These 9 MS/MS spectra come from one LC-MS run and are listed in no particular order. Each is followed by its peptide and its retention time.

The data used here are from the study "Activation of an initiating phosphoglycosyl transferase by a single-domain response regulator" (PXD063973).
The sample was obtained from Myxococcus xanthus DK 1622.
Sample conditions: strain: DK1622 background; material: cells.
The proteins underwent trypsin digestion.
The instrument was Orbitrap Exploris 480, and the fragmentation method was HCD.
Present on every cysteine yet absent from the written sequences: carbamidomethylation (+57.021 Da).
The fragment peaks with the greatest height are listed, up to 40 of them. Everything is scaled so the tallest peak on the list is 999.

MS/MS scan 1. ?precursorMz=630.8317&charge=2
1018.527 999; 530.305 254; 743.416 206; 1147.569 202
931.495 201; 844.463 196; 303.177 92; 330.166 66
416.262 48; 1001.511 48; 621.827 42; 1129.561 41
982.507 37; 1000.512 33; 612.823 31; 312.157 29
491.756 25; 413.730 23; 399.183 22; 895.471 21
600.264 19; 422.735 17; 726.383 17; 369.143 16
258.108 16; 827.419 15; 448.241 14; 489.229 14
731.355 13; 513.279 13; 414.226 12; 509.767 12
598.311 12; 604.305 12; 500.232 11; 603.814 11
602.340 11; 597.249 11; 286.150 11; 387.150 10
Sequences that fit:
1) IESSTNVNIQR (confidence 99%)
Explained peaks: 286.150 y2-NH3, 303.177 y2, 312.157 b3-H2O, 330.166 b3, 399.183 b4-H2O, 413.730 y7-H2O++, 414.226 y7-NH3++, 416.262 y3, 422.735 y7++, 500.232 b5-H2O, 509.767 y9++, 513.279 y4-NH3, 530.305 y4, 621.827 precursor-H2O++, 726.383 y6-NH3, 731.355 b7, 743.416 y6, 844.463 y7, 931.495 y8, 1000.512 y9-H2O, 1018.527 y9, 1129.561 y10-H2O, 1147.569 y10
Elution time: 13.5 minutes

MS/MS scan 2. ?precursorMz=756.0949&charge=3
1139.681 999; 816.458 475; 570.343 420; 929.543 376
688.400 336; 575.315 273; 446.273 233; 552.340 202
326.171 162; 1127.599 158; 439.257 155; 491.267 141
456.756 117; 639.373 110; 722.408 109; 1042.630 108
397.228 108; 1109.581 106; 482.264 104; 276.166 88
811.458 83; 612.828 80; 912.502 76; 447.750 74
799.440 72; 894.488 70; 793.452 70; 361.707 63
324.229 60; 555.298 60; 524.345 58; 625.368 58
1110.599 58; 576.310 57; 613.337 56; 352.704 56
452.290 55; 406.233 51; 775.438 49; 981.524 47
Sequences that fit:
1) PEVLLSTATSQPLLQLEGLTR (confidence 99%)
Explained peaks: 276.166 y2, 324.229 internal-PLL, 326.171 b3, 439.257 b4, 446.273 y4, 452.290 internal-QPLL, 524.345 a5, 552.340 b5, 570.343 y10++, 575.315 y5, 625.368 y11-H2O++, 639.373 b6, 688.400 y6, 722.408 b7-H2O, 793.452 b8-H2O, 811.458 b8, 816.458 y7, 894.488 b9-H2O, 912.502 b9, 929.543 y8, 981.524 b10-H2O, 1042.630 y9, 1109.581 b11-H2O, 1127.599 b11, 1139.681 y10
Elution time: 38.8 minutes

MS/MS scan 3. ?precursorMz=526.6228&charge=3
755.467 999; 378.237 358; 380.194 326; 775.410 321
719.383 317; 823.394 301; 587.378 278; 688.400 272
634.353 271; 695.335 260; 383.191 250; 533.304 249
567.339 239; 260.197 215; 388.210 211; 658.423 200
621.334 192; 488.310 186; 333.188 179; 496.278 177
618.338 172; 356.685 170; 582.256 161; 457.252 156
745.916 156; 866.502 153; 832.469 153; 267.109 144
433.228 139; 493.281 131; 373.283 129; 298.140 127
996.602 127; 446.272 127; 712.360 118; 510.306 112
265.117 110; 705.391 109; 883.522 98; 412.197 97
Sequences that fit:
1) SDLEHLQPAVDILK (confidence 99%)
Explained peaks: 260.197 y2, 267.109 internal-EH, 298.140 b3-H2O, 373.283 y3, 378.237 y7++, 380.194 internal-LEH, 383.191 internal-PAVD, 412.197 b7++, 488.310 y4, 493.281 internal-LEHL, 496.278 internal-PAVDI, 567.339 y10++, 582.256 b5, 587.378 y5, 658.423 y6, 688.400 y12++, 695.335 b6, 745.916 y13++, 755.467 y7, 823.394 b7, 866.502 y8-NH3, 883.522 y8, 996.602 y9
Elution time: 27.5 minutes

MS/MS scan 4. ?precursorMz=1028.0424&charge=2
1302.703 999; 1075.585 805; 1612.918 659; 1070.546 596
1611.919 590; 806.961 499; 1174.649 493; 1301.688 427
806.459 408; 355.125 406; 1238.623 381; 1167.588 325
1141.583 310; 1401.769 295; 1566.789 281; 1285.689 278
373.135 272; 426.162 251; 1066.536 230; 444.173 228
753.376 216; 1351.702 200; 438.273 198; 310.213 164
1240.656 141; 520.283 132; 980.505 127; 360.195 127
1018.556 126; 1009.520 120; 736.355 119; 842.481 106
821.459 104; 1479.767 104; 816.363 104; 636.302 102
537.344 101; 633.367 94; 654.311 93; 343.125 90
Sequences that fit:
1) EENAPLVQVGGNTLLEMIK (confidence 99%)
Explained peaks: 310.213 internal-PLV, 355.125 b3-H2O, 373.135 b3, 426.162 b4-H2O, 438.273 internal-PLVQ, 444.173 b4, 520.283 y4, 633.367 y5, 636.302 b6-H2O, 654.311 b6, 736.355 b7-NH3, 753.376 b7, 806.459 y15++, 806.961 y15++ isotope, 980.505 b9, 1018.556 y9, 1075.585 y10, 1174.649 y11, 1285.689 y12-NH3, 1302.703 y12, 1401.769 y13, 1611.919 y15, 1612.918 y15 isotope
Elution time: 39.0 minutes

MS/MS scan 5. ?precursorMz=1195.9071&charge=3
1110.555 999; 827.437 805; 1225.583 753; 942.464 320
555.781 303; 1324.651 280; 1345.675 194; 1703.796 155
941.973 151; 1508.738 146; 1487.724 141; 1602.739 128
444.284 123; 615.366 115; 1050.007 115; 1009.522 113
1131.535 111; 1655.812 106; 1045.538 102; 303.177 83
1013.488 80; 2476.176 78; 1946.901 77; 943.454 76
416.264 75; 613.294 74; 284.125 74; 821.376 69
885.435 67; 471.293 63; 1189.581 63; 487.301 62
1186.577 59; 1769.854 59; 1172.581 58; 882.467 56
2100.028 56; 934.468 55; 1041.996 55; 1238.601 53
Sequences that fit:
1) LTGAKPEGGAYGSGVYFNLTDYVDPADPDQALQR (confidence 99%)
Explained peaks: 284.125 internal-PEG, 303.177 y2, 416.264 y3, 471.293 b5, 487.301 y4, 555.781 y10++, 613.294 y11++, 615.366 y5, 827.437 y7, 882.467 b10, 885.435 b18++, 941.973 b19++, 942.464 y8, 1045.538 b11, 1050.007 b21++, 1110.555 y10, 1131.535 b22++, 1189.581 b13, 1225.583 y11, 1238.601 b24++, 1324.651 y12, 1345.675 b15, 1487.724 y13, 1508.738 b16, 1602.739 y14, 1655.812 b17, 1703.796 y15, 1769.854 b18, 2476.176 b24
Elution time: 33.3 minutes

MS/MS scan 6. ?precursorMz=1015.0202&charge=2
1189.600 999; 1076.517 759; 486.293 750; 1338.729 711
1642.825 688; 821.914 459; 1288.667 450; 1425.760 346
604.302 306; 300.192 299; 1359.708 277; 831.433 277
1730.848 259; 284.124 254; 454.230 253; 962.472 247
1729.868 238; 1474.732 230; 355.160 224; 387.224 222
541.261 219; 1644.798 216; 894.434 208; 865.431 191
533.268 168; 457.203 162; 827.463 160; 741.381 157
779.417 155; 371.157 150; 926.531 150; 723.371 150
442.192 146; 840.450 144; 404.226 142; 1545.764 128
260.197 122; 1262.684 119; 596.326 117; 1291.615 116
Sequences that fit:
1) SLVSPADAVINMNLAEQTR (confidence 99%)
Explained peaks: 284.124 internal-PAD, 300.192 b3, 355.160 internal-PADA, 371.157 internal-SPAD, 387.224 b4, 404.226 y3, 454.230 internal-PADAV, 533.268 y4, 604.302 y5, 723.371 b8-H2O, 741.381 b8, 821.914 y15++, 831.433 y7, 840.450 b9, 865.431 y16++, 962.472 y8, 1076.517 y9, 1189.600 y10, 1288.667 y11, 1359.708 y12, 1474.732 y13, 1545.764 y14, 1642.825 y15, 1729.868 y16
Likely interfering peptide: NLNDFSPESVVNQVPELK, 2+, precursor 1015.01. Ions: 260.197 y2, 457.203 b4, 486.293 y4, 827.463 y7, 926.531 y8, 1338.729 y12, 1425.760 y13
Elution time: 32.6 minutes

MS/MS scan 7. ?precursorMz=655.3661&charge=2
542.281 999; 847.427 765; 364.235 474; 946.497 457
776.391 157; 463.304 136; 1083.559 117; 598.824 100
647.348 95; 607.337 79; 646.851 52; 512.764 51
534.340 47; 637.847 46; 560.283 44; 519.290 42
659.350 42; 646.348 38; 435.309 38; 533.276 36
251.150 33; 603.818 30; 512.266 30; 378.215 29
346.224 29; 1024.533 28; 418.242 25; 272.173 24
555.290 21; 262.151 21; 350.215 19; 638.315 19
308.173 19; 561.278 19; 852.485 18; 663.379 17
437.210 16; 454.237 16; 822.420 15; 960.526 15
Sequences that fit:
1) LLHVAEQTGVSR (confidence 99%)
Explained peaks: 251.150 internal-LH, 262.151 y2, 308.173 internal-HVA, 346.224 b3-H2O, 364.235 b3, 418.242 y4, 435.309 a4, 463.304 b4, 519.290 y5, 533.276 y10-H2O++, 534.340 b5, 542.281 y10++, 598.824 y11++, 646.851 precursor-NH3++, 647.348 y6, 663.379 b6, 776.391 y7, 847.427 y8, 946.497 y9, 1083.559 y10
Elution time: 14.7 minutes

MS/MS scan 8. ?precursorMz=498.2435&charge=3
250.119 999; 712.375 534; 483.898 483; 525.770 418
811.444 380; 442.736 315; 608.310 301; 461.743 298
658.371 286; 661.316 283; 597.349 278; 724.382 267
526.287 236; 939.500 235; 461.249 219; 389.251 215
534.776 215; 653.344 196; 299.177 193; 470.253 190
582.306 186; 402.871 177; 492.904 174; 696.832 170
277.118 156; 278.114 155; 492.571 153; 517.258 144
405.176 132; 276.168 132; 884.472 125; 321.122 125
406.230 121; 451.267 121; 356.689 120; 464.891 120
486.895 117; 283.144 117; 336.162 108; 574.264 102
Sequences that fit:
1) NYFEQVDAHLTR (confidence 99%)
Explained peaks: 250.119 a2, 276.168 y2, 277.118 internal-FE, 278.114 b2, 299.177 y5++, 356.689 y6++, 389.251 y3, 405.176 internal-FEQ, 406.230 y7++, 461.249 y8-H2O++, 461.743 y8-NH3++, 470.253 y8++, 492.571 precursor-NH3+++, 492.904 precursor-NH3+++ isotope, 525.770 y9-H2O++, 534.776 y9++, 597.349 y5, 608.310 y10++, 712.375 y6, 811.444 y7, 939.500 y8
Elution time: 23.0 minutes

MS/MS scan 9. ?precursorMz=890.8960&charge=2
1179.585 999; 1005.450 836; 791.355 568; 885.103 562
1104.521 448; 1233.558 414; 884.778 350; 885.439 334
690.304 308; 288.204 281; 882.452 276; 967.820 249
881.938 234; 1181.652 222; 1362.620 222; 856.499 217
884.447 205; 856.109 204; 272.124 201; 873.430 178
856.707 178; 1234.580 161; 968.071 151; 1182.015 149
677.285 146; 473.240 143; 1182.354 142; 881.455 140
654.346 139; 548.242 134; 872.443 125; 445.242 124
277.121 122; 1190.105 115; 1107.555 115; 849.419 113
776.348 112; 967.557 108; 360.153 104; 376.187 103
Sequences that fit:
1) GVDFEEVDVTGDDDLR (confidence 99%)
Explained peaks: 272.124 b3, 288.204 y2, 548.242 b5, 677.285 b6, 690.304 y6, 776.348 b7, 791.355 y7, 1005.450 y9, 1104.521 y10, 1233.558 y11, 1362.620 y12
Elution time: 26.7 minutes